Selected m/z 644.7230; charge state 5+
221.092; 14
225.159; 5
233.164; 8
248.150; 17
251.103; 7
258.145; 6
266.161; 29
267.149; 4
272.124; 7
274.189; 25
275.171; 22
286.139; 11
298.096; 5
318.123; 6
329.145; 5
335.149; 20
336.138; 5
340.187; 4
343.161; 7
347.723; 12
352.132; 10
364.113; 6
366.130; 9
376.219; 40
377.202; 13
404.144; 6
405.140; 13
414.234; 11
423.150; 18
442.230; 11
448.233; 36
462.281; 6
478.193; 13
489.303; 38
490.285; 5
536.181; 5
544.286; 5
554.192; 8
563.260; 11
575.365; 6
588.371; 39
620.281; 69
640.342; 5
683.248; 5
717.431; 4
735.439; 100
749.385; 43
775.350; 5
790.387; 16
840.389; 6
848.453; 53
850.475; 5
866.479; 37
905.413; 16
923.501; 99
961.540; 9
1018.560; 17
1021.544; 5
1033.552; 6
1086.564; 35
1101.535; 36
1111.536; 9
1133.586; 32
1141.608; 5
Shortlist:
1) HKPVLFFLTHGESSAGLC(cam)HPVDGIGDIC(cam)R (good, 90%)
Mods: carbamidomethylation on C18 and carbamidomethylation on C28; Cleavages seen: 10 of 28; Measured neutral mass: 3218.579 Da; Order not fixed by the main ion series: H1-K2, P3-V4, F6-H19, P20-V21, G23-I24, C28-R29
Fragment matches: b2-H2O (248.15), b2 (266.16), VDG internal (272.12), DGI internal (286.14), y2-NH3 (318.12), y2 (335.15), DGIG internal (343.16), y3 (448.23), b4 (462.28), y4 (563.26), b5 (575.37), y5 (620.28), PVLFFL internal (717.43), y7 (790.39), y8 (905.41), y10 (1101.54)

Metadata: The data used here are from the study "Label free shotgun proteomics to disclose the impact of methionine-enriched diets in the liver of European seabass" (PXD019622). Material from Dicentrarchus labrax was analysed. The sample: material: liver; time: 85 days of feeding. Protease: trypsin. Data were collected on Q Exactive.